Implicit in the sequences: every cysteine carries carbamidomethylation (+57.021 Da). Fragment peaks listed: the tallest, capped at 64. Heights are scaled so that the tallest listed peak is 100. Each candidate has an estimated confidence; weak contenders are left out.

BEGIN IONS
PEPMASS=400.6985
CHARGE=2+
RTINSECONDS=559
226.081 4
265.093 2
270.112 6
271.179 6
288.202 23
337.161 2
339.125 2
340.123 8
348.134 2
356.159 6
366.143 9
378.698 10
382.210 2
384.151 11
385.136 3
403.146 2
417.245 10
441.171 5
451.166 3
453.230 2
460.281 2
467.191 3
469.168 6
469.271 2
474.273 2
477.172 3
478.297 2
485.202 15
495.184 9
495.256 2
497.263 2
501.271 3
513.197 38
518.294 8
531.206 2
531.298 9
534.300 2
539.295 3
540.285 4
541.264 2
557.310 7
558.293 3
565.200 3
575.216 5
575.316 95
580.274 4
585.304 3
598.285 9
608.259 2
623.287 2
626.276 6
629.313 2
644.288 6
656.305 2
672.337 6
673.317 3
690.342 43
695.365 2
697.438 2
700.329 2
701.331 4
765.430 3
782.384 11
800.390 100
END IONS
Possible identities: not identified
Measured neutral mass: 799.382 Da

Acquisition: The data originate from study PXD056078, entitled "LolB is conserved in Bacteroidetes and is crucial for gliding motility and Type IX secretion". The sample comes from Flavobacterium johnsoniae. Digestion enzyme: trypsin. Data acquired on timsTOF Pro.